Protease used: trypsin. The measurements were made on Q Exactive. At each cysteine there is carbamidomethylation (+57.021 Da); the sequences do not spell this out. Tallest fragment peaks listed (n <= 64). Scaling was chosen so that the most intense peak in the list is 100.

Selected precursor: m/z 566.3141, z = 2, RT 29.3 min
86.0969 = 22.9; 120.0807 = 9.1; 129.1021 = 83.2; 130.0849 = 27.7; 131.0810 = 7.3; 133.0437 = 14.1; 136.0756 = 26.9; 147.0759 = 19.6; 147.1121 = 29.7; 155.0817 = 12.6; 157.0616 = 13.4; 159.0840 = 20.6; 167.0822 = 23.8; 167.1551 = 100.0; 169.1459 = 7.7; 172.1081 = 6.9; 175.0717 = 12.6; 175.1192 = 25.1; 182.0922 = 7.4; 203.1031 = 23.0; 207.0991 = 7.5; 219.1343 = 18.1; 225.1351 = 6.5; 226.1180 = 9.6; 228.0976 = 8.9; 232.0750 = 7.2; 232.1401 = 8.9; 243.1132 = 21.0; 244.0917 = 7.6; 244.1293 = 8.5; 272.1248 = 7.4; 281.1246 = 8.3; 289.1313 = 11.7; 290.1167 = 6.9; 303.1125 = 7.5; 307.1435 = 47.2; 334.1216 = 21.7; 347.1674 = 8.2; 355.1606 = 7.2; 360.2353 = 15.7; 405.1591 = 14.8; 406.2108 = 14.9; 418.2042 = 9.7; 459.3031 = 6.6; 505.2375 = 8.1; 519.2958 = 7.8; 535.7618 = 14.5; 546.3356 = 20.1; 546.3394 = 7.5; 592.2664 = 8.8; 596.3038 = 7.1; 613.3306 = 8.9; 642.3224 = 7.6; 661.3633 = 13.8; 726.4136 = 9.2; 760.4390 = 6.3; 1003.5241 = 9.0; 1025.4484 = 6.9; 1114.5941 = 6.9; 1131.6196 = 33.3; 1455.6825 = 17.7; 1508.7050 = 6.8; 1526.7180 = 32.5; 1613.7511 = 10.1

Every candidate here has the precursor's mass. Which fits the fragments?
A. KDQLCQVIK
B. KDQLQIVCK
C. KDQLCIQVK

B fits best.

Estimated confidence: 99%
Matched peaks: imm(L/I) (86.0969); y(1)-H2O (129.1021); y(1)-NH3 (130.0849); imm(C(cam)) (133.0437); y(1) (147.1121); b(2)-H2O (226.1180); b(2) (244.1293); y(2)-H2O (289.1313); y(2)-NH3 (290.1167); y(2) (307.1435); b(3)-NH3 (355.1606); y(3) (406.2108); y(4) (519.2958); b(5)-NH3 (596.3038); b(5) (613.3306); b(6) (726.4136); y(6) (760.4390); y(8) (1003.5241); prec (1131.6196)